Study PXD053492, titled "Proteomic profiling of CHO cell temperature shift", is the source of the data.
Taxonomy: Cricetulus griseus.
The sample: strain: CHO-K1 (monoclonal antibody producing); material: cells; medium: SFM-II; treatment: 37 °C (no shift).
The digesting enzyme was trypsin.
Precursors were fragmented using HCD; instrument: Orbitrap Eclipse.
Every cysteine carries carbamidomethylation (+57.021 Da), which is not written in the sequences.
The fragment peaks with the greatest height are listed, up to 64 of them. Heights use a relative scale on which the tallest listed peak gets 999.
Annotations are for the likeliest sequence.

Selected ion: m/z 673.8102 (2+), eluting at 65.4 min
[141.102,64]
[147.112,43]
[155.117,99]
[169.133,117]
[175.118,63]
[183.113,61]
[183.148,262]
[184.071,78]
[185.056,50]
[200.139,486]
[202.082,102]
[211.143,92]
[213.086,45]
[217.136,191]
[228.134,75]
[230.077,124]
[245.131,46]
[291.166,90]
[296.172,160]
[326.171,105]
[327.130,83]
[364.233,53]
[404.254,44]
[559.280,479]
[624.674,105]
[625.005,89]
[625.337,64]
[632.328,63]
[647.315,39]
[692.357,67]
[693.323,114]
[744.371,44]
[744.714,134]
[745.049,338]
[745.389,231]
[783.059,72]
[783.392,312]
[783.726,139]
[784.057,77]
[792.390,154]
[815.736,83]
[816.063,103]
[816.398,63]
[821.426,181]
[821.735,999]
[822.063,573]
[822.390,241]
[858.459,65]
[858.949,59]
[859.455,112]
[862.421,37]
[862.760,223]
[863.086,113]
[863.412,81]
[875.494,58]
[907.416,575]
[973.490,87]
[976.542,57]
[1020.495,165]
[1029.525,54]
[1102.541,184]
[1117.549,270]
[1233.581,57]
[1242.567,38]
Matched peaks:
147.112  y1
291.166  y3
404.254  y4
693.323  y6
792.390  y7
907.416  y8
1020.495  y9
1117.549  y10
559.280  y10 2+
230.077  b2
327.130  b3
202.082  a2
326.171  internal DPI
Ranked matches:
* NDPIDVCEIGSK	99%
Mods: only the fixed ones
Chemical formula: C55H91N15O22S
Calculated mass: 1345.6184 Da
Precursor error: -9.3 ppm
Share of listed intensity explained: 25%
Bonds covered: 8 of 11
Termini: one end was not made by the enzyme
Order taken from the database: N1-D2, C7-E8, G10-S11